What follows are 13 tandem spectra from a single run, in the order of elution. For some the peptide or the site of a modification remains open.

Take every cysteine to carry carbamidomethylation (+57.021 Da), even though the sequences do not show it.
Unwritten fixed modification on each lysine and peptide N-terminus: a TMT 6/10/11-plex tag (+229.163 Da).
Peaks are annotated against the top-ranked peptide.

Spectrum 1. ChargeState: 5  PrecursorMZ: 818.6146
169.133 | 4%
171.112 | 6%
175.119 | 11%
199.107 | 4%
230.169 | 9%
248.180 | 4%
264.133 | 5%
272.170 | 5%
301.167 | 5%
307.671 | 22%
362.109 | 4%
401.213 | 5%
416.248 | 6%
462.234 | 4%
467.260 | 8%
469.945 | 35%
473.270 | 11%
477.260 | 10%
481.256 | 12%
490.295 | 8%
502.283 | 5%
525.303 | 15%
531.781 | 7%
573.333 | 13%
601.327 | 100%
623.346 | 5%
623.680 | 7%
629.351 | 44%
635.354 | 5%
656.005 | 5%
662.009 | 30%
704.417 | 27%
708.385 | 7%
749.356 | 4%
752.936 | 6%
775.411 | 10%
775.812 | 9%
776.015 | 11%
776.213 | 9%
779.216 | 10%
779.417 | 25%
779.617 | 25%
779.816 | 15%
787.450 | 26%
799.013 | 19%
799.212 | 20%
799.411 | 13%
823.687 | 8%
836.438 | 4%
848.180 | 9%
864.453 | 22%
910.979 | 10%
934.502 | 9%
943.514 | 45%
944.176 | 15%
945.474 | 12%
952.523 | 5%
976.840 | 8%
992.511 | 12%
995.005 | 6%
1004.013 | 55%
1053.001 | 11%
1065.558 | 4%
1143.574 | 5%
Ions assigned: 175.119 y1, 401.213 y3, 307.671 y5^2+, 477.260 y8^2+, 704.417 y10^2+, 469.945 y10^3+, 836.438 y12^2+, 992.511 y15^2+, 662.009 y15^3+, 976.840 y24^3+, 416.248 b1, 473.270 b2, 601.327 b3, 1053.001 b17^2+, 787.450 y12-H3PO4^2+, 943.514 y15-H3PO4^2+, 864.453 b6-H3PO4, 910.979 b15-H3PO4^2+, 1004.013 b17-H3PO4^2+, 573.333 a3, 171.112 internal PT-CO, 199.107 internal PT, 362.109 internal PPS[+79.9663], 230.169 cleaved tag
Peptide: WGQPPS[+79.9663]PTPVPRPPDADPNTPS[+79.9663]PKPLEGRPER as its M+1 isotope
Reliability: very likely
Close rivals: none
PTMs: phosphorylation on S6 and phosphorylation on S22
Chemical formula: C170[13C]8H279N47[15N]2O57P2
Theoretical neutral mass: 4087.0124 Da
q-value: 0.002
From protein: Chromodomain-helicase-DNA-binding protein 4 (CHD4, Q14839)
Location: 510-541
Protein's organism: Homo sapiens
Neutral mass: 4088.037 Da (M+1 peak)
Order not shown by the fragments: P4-T8, P9-D17, P18-T20, P21-S22, P23-K24, P25-E27, G28-R29, P30-E31

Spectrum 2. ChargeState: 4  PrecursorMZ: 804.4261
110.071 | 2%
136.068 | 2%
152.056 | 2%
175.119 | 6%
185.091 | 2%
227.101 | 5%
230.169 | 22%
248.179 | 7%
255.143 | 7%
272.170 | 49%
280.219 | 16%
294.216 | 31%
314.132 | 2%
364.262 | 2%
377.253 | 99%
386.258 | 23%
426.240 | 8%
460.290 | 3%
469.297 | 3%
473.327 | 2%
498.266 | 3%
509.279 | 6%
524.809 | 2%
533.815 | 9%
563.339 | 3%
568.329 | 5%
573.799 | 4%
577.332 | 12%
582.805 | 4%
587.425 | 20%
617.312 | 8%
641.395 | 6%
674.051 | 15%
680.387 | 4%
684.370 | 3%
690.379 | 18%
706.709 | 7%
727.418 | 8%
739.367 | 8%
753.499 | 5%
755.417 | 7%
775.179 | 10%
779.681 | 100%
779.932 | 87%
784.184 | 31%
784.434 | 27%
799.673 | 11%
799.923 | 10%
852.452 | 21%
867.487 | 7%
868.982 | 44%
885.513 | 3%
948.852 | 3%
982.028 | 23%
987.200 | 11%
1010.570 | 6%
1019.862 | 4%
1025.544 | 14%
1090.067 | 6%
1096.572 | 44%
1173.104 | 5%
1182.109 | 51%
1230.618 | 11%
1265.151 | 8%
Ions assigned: 175.119 y1, 272.170 y2, 498.266 y4, 684.370 y6, 852.452 y8, 1096.572 y10, 727.418 y11^2+, 868.982 y13^2+, 982.028 y15^2+, 1025.544 y16^2+, 1090.067 y17^2+, 1182.109 y19^2+, 587.425 b1, 294.216 b1^2+, 426.240 b3^2+, 582.805 b6^2+, 739.367 b9^2+, 706.709 b12^3+, 255.143 y2-NH3, 1265.151 y21-H3PO4^2+, 753.499 b3-H3PO4, 377.253 b3-H3PO4^2+, 469.297 b5-H3PO4^2+, 509.279 b5-H2O^2+, 533.815 b6-H3PO4^2+, 573.799 b6-H2O^2+, 577.332 b7-H3PO4^2+, 617.312 b7-H2O^2+, 690.379 b9-H3PO4^2+, 1010.570 b12-H3PO4^2+, 1173.104 b14-NH3^2+, 779.681 precursor-H3PO4^4+, 799.673 precursor-H2O^4+, 799.923 precursor-NH3^4+, 185.091 internal PS, 227.101 internal PE, 314.132 internal PSE, 641.395 internal PWK, 867.487 internal PEPWK, 885.513 internal PWKPF, 230.169 cleaved tag, 779.932 precursor-H3PO4^4+ iso1
Peptide: KPS[+79.9663]PSESPEPWKPFPAVSPEPR as its M+1 isotope
Reliability: near certain
Close rivals: none
PTMs: phosphorylation on S3
Chemical formula: C137[13C]12H229N31[15N]3O42P
Theoretical neutral mass: 3212.6880 Da
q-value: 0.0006
From protein: Chromosome alignment-maintaining phosphoprotein 1 (CHAMP1, Q96JM3)
Location: 280-301
Protein's organism: Homo sapiens
Neutral mass: 3213.675 Da (M+1 peak)
Order not shown by the fragments: P2-S3, P4-S5, P8-E9, P10-W11, P13-F14, P15-A16, V17-S18, P19-E20

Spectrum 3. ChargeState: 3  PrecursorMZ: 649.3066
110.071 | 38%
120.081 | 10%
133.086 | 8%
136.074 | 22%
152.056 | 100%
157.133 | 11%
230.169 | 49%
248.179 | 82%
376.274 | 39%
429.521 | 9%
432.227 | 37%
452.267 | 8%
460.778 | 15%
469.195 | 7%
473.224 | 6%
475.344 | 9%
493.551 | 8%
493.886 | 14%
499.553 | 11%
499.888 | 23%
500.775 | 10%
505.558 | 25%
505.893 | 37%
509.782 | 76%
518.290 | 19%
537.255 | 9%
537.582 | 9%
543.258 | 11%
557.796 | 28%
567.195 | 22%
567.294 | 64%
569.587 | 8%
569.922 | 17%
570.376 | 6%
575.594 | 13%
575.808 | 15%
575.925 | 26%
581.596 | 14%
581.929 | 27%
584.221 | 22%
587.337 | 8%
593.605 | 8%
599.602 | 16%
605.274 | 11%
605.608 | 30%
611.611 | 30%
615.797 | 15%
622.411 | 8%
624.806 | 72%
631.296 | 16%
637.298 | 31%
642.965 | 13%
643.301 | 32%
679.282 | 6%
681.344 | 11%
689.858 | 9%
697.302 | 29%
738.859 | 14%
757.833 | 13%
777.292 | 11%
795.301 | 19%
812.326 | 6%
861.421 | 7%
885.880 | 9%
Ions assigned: -
Peptide: not identified
Neutral mass: 1944.898 Da

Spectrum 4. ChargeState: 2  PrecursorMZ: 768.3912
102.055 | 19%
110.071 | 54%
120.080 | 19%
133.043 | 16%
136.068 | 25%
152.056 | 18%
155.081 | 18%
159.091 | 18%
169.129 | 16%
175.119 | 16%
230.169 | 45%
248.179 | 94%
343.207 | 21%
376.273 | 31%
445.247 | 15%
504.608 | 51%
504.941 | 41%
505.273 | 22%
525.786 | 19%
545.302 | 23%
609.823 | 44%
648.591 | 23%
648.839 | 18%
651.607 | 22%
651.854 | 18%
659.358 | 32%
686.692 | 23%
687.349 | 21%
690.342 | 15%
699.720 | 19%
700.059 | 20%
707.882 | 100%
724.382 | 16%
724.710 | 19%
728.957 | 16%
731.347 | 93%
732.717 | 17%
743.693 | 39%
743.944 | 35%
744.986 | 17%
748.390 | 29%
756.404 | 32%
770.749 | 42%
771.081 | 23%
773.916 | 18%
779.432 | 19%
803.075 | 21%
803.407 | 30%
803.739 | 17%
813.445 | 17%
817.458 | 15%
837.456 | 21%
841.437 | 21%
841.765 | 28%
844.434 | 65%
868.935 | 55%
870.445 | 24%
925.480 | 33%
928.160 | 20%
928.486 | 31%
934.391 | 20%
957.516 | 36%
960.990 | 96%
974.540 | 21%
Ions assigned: -
Peptide: not identified
Neutral mass: 1534.768 Da

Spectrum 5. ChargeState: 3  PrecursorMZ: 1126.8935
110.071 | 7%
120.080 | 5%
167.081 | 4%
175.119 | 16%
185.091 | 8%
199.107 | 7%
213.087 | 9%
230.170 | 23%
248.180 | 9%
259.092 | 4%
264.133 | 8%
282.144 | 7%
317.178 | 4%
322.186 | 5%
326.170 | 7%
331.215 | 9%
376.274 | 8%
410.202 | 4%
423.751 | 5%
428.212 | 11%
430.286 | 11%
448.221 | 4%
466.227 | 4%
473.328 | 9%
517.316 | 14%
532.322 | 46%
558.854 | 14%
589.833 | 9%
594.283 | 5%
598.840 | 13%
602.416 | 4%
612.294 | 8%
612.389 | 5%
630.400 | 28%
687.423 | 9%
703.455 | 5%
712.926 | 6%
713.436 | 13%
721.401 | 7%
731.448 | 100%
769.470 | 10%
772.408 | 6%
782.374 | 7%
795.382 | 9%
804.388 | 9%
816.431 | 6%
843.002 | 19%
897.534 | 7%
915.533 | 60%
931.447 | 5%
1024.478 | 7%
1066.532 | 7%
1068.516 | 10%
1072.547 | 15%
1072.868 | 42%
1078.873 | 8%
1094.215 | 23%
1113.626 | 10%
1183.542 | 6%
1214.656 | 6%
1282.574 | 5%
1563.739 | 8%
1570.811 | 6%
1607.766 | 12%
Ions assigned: 175.119 y1, 322.186 y2, 532.322 y4, 331.215 b1, 430.286 b2, 517.316 b3, 630.400 b4, 731.448 b5, 915.533 b7, 1113.626 b9, 816.431 y7-H3PO4, 1068.516 y9-H3PO4, 1183.542 y10-H3PO4, 1607.766 y14-H3PO4, 804.388 y14-H3PO4^2+, 612.389 b4-H2O, 713.436 b5-H2O, 703.455 a5, 167.081 internal PS-H2O, 185.091 internal PS, 199.107 internal TP, 213.087 internal PD, 264.133 internal PSP-H2O, 282.144 internal PSP, 326.170 internal PDL, 428.212 internal PTTQ, 612.294 internal PSPTTQ, 110.071 imm H, 120.080 imm F, 230.170 cleaved tag
Peptide: TVSLTPSPTTQVETPDLVDHDNTS[+79.9663]PLFR as its M+2 isotope
Reliability: very likely
Close rivals: TVSLTPSPTTQVETPDLVDHDNT[+79.9663]SPLFR as its M+2 isotope, long shot
The site of the modification is ambiguous.
PTMs: phosphorylation on S24
Chemical formula: C141[13C]4H232N36[15N]O53P
Theoretical neutral mass: 3375.6438 Da
From protein: Tyrosine-protein phosphatase non-receptor type 12 (PTPN12, Q05209)
Location: 565-592
Protein's organism: Homo sapiens
Neutral mass: 3377.659 Da (M+2 peak)
Order not shown by the fragments: P6-S7, P8-T9, T10-S24, P25-L26

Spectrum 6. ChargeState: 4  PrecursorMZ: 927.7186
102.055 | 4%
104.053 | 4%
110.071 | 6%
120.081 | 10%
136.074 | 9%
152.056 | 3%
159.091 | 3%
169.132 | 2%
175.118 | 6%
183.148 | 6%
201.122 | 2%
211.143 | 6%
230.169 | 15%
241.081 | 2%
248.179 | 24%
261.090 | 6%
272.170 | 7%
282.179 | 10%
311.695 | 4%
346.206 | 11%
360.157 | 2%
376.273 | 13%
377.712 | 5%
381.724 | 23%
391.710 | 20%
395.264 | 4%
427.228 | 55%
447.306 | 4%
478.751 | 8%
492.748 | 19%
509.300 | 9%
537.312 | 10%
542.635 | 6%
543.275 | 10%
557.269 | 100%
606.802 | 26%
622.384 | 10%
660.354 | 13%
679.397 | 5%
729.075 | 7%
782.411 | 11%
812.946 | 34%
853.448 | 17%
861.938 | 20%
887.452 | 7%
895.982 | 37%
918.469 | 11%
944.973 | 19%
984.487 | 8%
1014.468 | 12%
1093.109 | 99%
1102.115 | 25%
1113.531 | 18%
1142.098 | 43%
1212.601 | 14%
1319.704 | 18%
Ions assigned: 175.118 y1, 861.938 y12^2+, 509.300 b3, 622.384 b4, 311.695 b4^2+, 782.411 b5, 391.710 b5^2+, 853.448 b6, 427.228 b6^2+, 984.487 b7, 492.748 b7^2+, 1113.531 b8, 557.269 b8^2+, 1212.601 b9, 606.802 b9^2+, 812.946 y12-H3PO4^2+, 944.973 y14-H3PO4^2+, 1142.098 y18-H3PO4^2+, 183.148 internal LP-CO, 201.122 internal LS, 211.143 internal LP, 261.090 internal ME, 282.179 internal PLA, 360.157 internal MEV, 395.264 internal LPLA, 102.055 imm E, 104.053 imm M, 110.071 imm H, 230.169 cleaved tag
Peptide: HAALCAMEVLPLALPS[+79.9663]PPRQLSES[+79.9663]EKSR as its M+2 isotope
Reliability: long shot
Close rivals: HAALCAMEVLPLALPS[+79.9663]PPRQLSESEKS[+79.9663]R as its M+2 isotope, long shot; HAALCAMEVLPLALPS[+79.9663]PPRQLS[+79.9663]ESEKSR as its M+2 isotope, long shot
The site of the modification is ambiguous.
From protein: ATPase family AAA domain-containing protein 2B (ATAD2B, Q9ULI0)
Location: 924-951
Protein's organism: Homo sapiens
Neutral mass: 3706.845 Da (M+2 peak)

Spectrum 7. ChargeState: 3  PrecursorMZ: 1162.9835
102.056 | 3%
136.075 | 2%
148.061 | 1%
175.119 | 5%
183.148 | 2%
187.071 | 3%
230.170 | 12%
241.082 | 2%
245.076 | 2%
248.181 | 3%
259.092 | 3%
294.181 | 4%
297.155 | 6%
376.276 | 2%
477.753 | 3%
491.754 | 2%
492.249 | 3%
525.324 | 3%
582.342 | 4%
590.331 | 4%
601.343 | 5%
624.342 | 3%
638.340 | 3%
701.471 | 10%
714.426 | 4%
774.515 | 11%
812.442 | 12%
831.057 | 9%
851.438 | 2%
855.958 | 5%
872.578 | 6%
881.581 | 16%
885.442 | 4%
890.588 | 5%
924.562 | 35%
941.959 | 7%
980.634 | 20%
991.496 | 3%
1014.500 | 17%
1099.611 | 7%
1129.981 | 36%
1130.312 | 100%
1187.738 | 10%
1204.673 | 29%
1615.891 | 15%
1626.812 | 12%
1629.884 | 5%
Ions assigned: 175.119 y1, 851.438 y8, 1014.500 y9, 1626.812 y15, 1099.611 y18^2+, 1204.673 y20^2+, 701.471 b2, 980.634 b5-H3PO4, 774.515 b8-H3PO4^2+, 831.057 b9-H3PO4^2+, 881.581 b10-H3PO4^2+, 1187.738 b16-H3PO4^2+, 136.075 imm Y, 230.170 cleaved tag
Peptide: NKPLS[+79.9663]PIKLTPTSVLDYFGTGSVQR as its M+1 isotope
Reliability: very likely
Close rivals: none
PTMs: phosphorylation on S5
Chemical formula: C147[13C]12H261N35[15N]3O46P
Theoretical neutral mass: 3484.9303 Da
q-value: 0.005
From protein: Replication factor C subunit 1 (RFC1, P35251)
Location: 152-176
Protein's organism: Homo sapiens
Neutral mass: 3485.929 Da (M+1 peak)
Order not shown by the fragments: N1-K2, P3-S5, P6-I7, K8-T10, P11-D16, F18-Q24

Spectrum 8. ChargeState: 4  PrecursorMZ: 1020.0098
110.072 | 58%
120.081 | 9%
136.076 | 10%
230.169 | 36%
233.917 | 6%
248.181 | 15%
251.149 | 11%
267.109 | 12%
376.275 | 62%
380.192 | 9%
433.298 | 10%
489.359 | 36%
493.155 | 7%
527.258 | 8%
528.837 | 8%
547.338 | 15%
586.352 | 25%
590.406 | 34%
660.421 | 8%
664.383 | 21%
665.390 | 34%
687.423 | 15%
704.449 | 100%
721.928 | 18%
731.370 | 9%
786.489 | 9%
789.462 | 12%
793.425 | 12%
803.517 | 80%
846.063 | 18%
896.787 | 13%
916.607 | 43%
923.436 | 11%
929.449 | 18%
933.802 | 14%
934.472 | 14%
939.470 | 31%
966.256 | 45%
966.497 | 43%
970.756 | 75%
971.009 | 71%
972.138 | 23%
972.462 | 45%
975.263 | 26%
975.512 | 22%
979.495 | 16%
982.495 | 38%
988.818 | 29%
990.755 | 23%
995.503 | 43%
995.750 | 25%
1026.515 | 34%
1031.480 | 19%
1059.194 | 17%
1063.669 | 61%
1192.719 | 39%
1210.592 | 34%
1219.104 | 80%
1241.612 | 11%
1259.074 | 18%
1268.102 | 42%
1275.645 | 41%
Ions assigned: 376.275 y1, 489.359 y2, 590.406 y3, 704.449 y4, 803.517 y5, 916.607 y6, 1063.669 y7, 1192.719 y8, 665.390 y9^2+, 721.928 y10^2+, 687.423 y4-NH3, 786.489 y5-NH3, 528.837 b5-H3PO4^2+, 586.352 b6-H3PO4^2+, 1031.480 b13-H3PO4^2+, 1268.102 b18-H3PO4^2+, 251.149 internal LH, 267.109 internal HE, 380.192 internal LHE, 527.258 internal LHEF, 110.072 imm H, 120.081 imm F, 136.076 imm Y, 230.169 cleaved tag
Peptide: KMLS[+79.9663]RDSS[+79.9663]QEYTDSTGIDLHEFLVNTLK as its M+2 isotope
Reliability: long shot
Close rivals: KMLS[+79.9663]RDS[+79.9663]SQEYTDSTGIDLHEFLVNTLK as its M+2 isotope, long shot; KMLS[+79.9663]RDSSQEY[+79.9663]TDSTGIDLHEFLVNTLK as its M+2 isotope, long shot; KMLS[+79.9663]RDSSQEYT[+79.9663]DSTGIDLHEFLVNTLK as its M+2 isotope, long shot
The site of the modification is ambiguous.
Neutral mass: 4076.010 Da (M+2 peak)

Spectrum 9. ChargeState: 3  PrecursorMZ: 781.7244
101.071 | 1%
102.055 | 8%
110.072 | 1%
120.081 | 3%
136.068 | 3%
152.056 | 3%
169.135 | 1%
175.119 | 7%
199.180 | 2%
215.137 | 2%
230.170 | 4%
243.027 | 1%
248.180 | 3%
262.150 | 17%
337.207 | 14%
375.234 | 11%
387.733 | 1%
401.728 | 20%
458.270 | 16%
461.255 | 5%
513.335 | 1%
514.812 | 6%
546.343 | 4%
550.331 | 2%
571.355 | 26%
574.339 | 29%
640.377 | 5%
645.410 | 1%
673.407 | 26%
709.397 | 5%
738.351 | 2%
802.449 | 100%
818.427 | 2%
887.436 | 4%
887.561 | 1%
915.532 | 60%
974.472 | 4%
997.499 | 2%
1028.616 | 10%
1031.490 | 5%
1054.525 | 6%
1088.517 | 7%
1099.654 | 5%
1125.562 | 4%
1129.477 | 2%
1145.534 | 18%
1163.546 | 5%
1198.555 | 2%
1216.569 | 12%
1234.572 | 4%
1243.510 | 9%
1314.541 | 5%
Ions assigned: 175.119 y1, 262.150 y2, 375.234 y3, 571.355 y5, 738.351 y6, 1129.477 y10, 1243.510 y12, 1314.541 y13, 461.255 b3, 574.339 b4, 673.407 b5, 802.449 b6, 915.532 b7, 1028.616 b8, 1099.654 b9, 640.377 y6-H3PO4, 887.436 y8-H3PO4, 974.472 y9-H3PO4, 1031.490 y10-H3PO4, 1088.517 y11-H3PO4, 1145.534 y12-H3PO4, 1216.569 y13-H3PO4, 546.343 a4, 645.410 a5, 102.055 imm E, 230.170 cleaved tag
Peptide: SGSIVELIAGGGSSCS[+79.9663]PVLSR as its M+1 isotope
Reliability: near certain
Close rivals: none
PTMs: phosphorylation on S16
Chemical formula: C92[13C]4H166N26[15N]O36PS
Theoretical neutral mass: 2341.1552 Da
From protein: Huntingtin (HTT, P42858)
Location: 417-437
Protein's organism: Homo sapiens
Neutral mass: 2342.151 Da (M+1 peak)
Order not shown by the fragments: S1-S3, G12-C15, P17-V18

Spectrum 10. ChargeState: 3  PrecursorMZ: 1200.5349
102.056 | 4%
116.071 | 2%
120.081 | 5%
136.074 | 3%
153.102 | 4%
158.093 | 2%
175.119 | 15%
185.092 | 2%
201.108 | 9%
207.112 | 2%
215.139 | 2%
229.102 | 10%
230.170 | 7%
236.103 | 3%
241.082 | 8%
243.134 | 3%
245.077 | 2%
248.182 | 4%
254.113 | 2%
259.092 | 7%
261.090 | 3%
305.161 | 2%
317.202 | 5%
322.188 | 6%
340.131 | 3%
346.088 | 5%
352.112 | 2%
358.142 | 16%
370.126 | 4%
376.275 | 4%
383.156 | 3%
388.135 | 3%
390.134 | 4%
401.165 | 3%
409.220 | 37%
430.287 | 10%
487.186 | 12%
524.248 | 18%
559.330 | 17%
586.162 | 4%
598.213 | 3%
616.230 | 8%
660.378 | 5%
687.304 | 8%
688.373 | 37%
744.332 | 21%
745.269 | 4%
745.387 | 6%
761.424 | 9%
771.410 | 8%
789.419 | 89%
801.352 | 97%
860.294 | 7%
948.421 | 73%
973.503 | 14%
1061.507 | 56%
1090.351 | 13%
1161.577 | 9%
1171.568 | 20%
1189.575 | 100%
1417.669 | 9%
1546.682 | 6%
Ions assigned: 175.119 y1, 322.188 y2, 409.220 y3, 524.248 y4, 687.304 y5, 744.332 y6, 801.352 y7, 948.421 y8, 1061.507 y9, 317.202 b1, 430.287 b2, 559.330 b3, 688.373 b4, 789.419 b5, 973.503 b7, 1189.575 b9, 158.093 y1-NH3, 305.161 y2-NH3, 254.113 y4-NH3^2+, 771.410 b5-H2O, 1171.568 b9-H2O, 660.378 a4, 761.424 a5, 1161.577 a9, 185.092 internal PS, 215.139 internal IE-CO, 241.082 internal EE-H2O, 243.134 internal IE, 245.077 internal ED, 259.092 internal EE, 346.088 internal DDD, 370.126 internal EEE-H2O, 388.135 internal EEE, 401.165 internal PSSE, 102.056 imm E, 120.081 imm F, 136.074 imm Y, 230.170 cleaved tag
Peptide: SIEETPSSEPM[+15.9949]EEEEDDDLELFGGYDSFR as its M+2 isotope
Reliability: near certain
Close rivals: none
PTMs: oxidation on M11
Chemical formula: C150[13C]4H226N33[15N]O63S
Theoretical neutral mass: 3596.5351 Da
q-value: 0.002
From protein: Lethal(3)malignant brain tumor-like protein 2 (L3MBTL2, Q969R5)
Location: 6-34
Protein's organism: Homo sapiens
Neutral mass: 3598.583 Da (M+2 peak)
Order not shown by the fragments: P6-S7, S8-E9, P10-E20

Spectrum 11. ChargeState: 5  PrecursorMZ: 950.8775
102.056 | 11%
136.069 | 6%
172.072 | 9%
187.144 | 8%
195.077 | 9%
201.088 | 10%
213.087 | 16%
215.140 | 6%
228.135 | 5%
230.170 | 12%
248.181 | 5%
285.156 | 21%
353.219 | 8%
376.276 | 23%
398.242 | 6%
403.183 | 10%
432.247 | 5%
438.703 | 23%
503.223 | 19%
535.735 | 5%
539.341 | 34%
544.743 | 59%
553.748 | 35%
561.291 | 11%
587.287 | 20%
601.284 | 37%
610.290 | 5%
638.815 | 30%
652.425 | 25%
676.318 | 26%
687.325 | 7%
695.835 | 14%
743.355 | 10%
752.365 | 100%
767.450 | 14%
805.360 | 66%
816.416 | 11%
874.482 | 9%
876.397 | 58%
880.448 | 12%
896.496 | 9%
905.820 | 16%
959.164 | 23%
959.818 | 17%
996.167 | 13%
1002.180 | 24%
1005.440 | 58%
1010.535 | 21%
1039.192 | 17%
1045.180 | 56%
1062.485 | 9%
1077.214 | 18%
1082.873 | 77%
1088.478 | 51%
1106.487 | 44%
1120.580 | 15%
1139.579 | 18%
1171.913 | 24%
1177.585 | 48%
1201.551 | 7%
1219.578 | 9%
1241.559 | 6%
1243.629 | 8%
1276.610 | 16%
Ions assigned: 376.276 y1, 539.341 y2, 652.425 y3, 767.450 y4, 896.496 y5, 1010.535 y6, 1139.579 y7, 638.815 y8^2+, 695.835 y9^2+, 816.416 y11^2+, 880.448 y12^2+, 905.820 y19^3+, 959.164 y20^3+, 1002.180 y21^3+, 1045.180 y22^3+, 1082.873 y23^3+, 1120.580 y24^3+, 1177.585 y26^3+, 432.247 b2, 561.291 b3, 676.318 b4, 805.360 b5, 876.397 b6, 1005.440 b7, 1106.487 b8, 1219.578 b9, 1276.610 b10, 687.325 y9-NH3^2+, 1088.478 b8-H2O, 1201.551 b9-H2O, 172.072 internal GN, 187.144 internal TI-CO, 201.088 internal AE, 215.140 internal TI, 228.135 internal NL, 285.156 internal IGN, 398.242 internal IGNL, 102.056 imm E, 230.170 cleaved tag
Peptide: MAEDEAETIGNLIEECGGLEKIEQLQNHENEDIYK as its M+1 isotope
Reliability: very likely
Close rivals: none
PTMs: only the fixed ones
Chemical formula: C194[13C]12H329N48[15N]3O72S2
Theoretical neutral mass: 4748.3406 Da
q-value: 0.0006
From protein: Importin subunit alpha-3 (KPNA4, O00629)
Location: 441-475
Protein's organism: Homo sapiens
Neutral mass: 4749.351 Da (M+1 peak)
Order not shown by the fragments: M1-A2, G17-E23, L25-Q26

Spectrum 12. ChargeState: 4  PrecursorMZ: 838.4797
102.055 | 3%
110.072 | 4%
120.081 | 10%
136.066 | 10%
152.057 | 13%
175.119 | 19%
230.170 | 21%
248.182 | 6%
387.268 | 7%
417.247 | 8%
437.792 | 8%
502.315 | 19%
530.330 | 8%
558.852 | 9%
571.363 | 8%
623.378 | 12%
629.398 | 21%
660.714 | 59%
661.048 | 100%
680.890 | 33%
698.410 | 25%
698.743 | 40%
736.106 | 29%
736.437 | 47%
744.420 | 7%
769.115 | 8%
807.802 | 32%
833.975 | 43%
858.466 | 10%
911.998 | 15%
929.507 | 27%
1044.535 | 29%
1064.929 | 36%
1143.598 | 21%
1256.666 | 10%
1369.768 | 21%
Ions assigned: 175.119 y1, 417.247 y3, 530.330 y4, 629.398 y5, 744.420 y6, 858.466 y7, 929.507 y8, 1044.535 y9, 1143.598 y10, 1369.768 y12, 387.268 b3^2+, 437.792 b4^2+, 502.315 b5^2+, 558.852 b6^2+, 623.378 b7^2+, 680.890 b8^2+, 660.714 b11^3+, 698.410 b12^3+, 736.106 b13^3+, 769.115 b14^3+, 102.055 imm E, 120.081 imm F, 230.170 cleaved tag, 661.048 b11^3+ iso1, 698.743 b12^3+ iso1, 736.437 b13^3+ iso1
Peptide: SKVTELEDKFDLLVDANDVILER as its M+2 isotope
Reliability: near certain
Close rivals: none
PTMs: only the fixed ones
Chemical formula: C141[13C]12H253N32[15N]3O47
Theoretical neutral mass: 3347.8797 Da
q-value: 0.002
From protein: Exosome complex component 10 (EXOSC10, Q01780)
Location: 101-123
Protein's organism: Homo sapiens
Neutral mass: 3349.890 Da (M+2 peak)
Order not shown by the fragments: S1-V3, K9-D11, L21-E22

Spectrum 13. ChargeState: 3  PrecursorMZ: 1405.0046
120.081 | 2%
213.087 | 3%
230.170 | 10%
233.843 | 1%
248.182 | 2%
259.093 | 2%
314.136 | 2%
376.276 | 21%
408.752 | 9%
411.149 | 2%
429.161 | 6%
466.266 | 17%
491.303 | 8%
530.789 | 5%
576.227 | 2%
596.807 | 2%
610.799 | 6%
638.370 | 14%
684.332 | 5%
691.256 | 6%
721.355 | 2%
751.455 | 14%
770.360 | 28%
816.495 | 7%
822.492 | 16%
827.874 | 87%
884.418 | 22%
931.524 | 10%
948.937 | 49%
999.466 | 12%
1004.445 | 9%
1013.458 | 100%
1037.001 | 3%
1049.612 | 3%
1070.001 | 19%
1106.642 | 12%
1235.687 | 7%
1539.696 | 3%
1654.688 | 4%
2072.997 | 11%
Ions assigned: 376.276 y1, 491.303 y2, 638.370 y3, 751.455 y4, 822.492 y5, 1049.612 y7, 1106.642 y8, 1235.687 y9, 2072.997 y16, 1037.001 y16^2+, 816.495 b3, 408.752 b3^2+, 931.524 b4, 466.266 b4^2+, 530.789 b5^2+, 610.799 b6^2+, 684.332 b7^2+, 770.360 b9^2+, 827.874 b10^2+, 884.418 b11^2+, 948.937 b12^2+, 1013.458 b13^2+, 1070.001 b14^2+, 1004.445 b13-H2O^2+, 213.087 internal PD, 259.093 internal EE, 314.136 internal PDT, 429.161 internal PDTD, 576.227 internal PDTDF, 691.256 internal PDTDFD, 120.081 imm F, 230.170 cleaved tag
Peptide: NKDDECFGDDIEEIPDTDFDFEGNLALFDK as its M+2 isotope
Reliability: near certain
Close rivals: none
PTMs: only the fixed ones
Chemical formula: C177[13C]12H279N38[15N]3O65S
Theoretical neutral mass: 4209.9821 Da
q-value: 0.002
From protein: Enhancer of mRNA-decapping protein 3 (EDC3, Q96F86)
Location: 186-215
Protein's organism: Homo sapiens
Neutral mass: 4211.992 Da (M+2 peak)
Order not shown by the fragments: N1-D3, G8-D9, P15-F21, N24-L25

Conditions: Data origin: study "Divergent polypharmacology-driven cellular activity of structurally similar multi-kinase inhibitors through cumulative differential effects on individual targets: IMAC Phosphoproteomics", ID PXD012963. Species sampled: Homo sapiens. The study compares two structurally related multi-kinase inhibitors, foretinib and cabozantinib, in lung cancer cells to explain their different anticancer activity. This dataset holds IMAC phosphoproteomics of H1155 cells treated with either drug or DMSO in duplicate, with all six samples combined in one TMT 6-plex pool and split into fractions. Recorded for this sample: strain: NCI-H1155; material: cells; health: lung cancer cell line; dose: 1 µM; time: 3 h; extract: IMAC phosphopeptide enrichment; tmt channels: DMSO vehicle, foretinib, cabozantinib (duplicates each). Digestion was done with trypsin. The data come from Q Exactive.